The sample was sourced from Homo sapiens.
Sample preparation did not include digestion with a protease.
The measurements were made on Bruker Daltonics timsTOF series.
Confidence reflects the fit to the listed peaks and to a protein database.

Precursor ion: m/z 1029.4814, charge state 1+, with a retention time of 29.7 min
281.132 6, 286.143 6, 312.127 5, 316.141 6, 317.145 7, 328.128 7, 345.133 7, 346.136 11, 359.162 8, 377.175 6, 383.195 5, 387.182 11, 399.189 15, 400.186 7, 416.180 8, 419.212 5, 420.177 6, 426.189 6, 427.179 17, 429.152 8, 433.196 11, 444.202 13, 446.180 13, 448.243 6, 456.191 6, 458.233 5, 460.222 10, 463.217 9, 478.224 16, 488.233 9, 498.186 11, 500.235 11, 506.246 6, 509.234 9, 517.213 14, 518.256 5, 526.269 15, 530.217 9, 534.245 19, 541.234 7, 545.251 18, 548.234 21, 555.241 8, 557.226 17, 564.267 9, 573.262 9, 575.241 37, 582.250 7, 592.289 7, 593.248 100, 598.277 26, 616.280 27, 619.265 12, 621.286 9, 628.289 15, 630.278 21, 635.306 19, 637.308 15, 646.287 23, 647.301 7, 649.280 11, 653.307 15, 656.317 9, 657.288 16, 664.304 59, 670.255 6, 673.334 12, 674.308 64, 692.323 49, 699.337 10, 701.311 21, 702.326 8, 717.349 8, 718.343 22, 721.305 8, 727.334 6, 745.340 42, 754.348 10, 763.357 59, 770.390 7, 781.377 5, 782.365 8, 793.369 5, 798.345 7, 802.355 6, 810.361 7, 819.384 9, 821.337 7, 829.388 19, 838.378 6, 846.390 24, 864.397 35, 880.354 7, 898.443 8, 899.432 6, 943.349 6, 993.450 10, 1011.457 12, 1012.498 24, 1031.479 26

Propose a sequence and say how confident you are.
{"FTQTDVATF": "99%"}

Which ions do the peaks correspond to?
316.141,internal-TDV
345.133,internal-QTD
377.175,b3
387.182,internal-TDVA
444.202,internal-QTDV
446.180,internal-TQTD
460.222,b4-H2O
478.224,b4
534.245,y5-H2O
575.241,b5-H2O
593.248,b5
635.306,y6-H2O
653.307,y6
674.308,b6-H2O
692.323,b6
745.340,b7-H2O
763.357,b7
781.377,y7
846.390,b8-H2O
864.397,b8
1011.457,precursor-H2O

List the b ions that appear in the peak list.
b3, b4, b5, b6, b7 and b8.

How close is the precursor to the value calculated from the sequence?
From the calculated m/z, 1029.4888, an error of -7.1 ppm follows.